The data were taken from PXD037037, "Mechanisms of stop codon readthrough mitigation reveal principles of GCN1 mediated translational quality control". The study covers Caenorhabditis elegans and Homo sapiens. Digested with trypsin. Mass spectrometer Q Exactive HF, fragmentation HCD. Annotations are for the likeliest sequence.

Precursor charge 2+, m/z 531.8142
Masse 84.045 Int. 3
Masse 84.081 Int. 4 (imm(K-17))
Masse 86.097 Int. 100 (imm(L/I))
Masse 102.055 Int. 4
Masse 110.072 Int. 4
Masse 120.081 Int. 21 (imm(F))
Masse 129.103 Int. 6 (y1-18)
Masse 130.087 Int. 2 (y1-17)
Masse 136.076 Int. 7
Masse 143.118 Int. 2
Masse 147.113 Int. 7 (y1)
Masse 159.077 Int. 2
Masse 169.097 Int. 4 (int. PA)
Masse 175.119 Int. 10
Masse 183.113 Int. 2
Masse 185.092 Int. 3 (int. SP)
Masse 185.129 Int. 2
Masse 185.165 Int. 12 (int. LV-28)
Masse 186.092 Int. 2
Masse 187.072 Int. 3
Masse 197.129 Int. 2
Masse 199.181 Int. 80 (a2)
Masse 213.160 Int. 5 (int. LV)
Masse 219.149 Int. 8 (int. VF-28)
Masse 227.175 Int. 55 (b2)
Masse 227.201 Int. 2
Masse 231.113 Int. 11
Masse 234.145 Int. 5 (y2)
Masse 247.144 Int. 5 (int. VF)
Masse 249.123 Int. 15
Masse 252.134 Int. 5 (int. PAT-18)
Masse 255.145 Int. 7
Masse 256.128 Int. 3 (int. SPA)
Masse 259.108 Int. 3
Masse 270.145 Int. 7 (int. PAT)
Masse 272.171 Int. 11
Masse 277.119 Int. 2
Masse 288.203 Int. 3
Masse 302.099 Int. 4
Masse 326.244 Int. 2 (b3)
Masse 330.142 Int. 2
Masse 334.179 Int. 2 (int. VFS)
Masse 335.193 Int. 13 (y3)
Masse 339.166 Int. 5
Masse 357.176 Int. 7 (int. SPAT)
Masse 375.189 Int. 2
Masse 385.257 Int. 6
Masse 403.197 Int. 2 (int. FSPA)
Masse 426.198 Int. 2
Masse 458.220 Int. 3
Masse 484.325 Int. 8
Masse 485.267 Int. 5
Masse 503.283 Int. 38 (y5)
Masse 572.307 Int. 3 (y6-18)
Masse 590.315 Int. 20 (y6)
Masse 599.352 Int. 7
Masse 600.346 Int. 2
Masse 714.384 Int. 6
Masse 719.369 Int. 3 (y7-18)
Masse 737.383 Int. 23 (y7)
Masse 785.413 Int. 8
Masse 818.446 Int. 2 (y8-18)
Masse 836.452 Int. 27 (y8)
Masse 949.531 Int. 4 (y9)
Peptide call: ILVFSPATSK (confident, 99%)
Mods: none; Theoretical neutral mass: 1061.6121 Da; Intensity explained: 75%; Cleavages seen: 8 of 9; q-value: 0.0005; Measured neutral mass: 1061.614 Da; Residues the ladder does not order: P6-A7